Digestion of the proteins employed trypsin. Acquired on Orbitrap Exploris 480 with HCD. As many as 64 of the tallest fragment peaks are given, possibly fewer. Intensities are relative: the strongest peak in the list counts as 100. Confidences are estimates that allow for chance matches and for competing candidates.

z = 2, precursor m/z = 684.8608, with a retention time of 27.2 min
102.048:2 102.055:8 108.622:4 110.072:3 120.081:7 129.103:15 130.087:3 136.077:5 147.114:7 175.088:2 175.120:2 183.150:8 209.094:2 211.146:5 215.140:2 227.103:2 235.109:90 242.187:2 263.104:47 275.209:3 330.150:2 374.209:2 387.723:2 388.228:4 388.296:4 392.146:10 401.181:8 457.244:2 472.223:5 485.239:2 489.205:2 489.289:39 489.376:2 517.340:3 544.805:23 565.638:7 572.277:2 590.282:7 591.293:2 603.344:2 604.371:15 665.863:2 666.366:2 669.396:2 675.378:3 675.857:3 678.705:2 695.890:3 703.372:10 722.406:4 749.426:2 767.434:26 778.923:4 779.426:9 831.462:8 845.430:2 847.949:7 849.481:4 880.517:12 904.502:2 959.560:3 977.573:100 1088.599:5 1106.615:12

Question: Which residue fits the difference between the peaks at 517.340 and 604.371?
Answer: Observed 87.031, residue mass 87.032, matched to serine (S).

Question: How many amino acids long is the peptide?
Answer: Its length is 11 residues.

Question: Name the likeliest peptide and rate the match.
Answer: DFEPLYSELKK (prob. 99%)

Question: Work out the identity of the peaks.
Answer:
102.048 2 ?
102.055 8 E immonium
108.622 4 ?
110.072 3 ?
120.081 7 F immonium
129.103 15 y1-H2O
130.087 3 y1-NH3
136.077 5 Y immonium
147.114 7 y1
175.088 2 ?
175.120 2 ?
183.150 8 int. PL-CO
209.094 2 int. EP-H2O
211.146 5 int. PL
215.140 2 ?
227.103 2 int. EP
235.109 90 a2
242.187 2 int. LK
263.104 47 b2
275.209 3 y2
330.150 2 ?
374.209 2 int. PLY
387.723 2 ?
388.228 4 ?
388.296 4 y3
392.146 10 b3
401.181 8 ?
457.244 2 ?
472.223 5 ?
485.239 2 ?
489.205 2 b4
489.289 39 y8^2
489.376 2 ?
517.340 3 y4
544.805 23 y9-H2O^2
565.638 7 ?
572.277 2 ?
590.282 7 int. PLYSE
591.293 2 ?
603.344 2 ?
604.371 15 y5
665.863 2 ?
666.366 2 ?
669.396 2 ?
675.378 3 ?
675.857 3 prec-H2O^2
678.705 2 ?
695.890 3 ?
703.372 10 int. PLYSEL
722.406 4 ?
749.426 2 y6-H2O
767.434 26 y6
778.923 4 ?
779.426 9 ?
831.462 8 ?
845.430 2 ?
847.949 7 ?
849.481 4 ?
880.517 12 y7
904.502 2 ?
959.560 3 y8-H2O
977.573 100 y8
1088.599 5 y9-H2O
1106.615 12 y9

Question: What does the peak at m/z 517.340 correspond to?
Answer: The signal at m/z 517.340 corresponds to y4, namely the last 4 residues (ELKK), charge 1+.

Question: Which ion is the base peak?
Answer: Assignment for m/z 977.573: y8, i.e. the last 8 residues (PLYSELKK), charge 1+.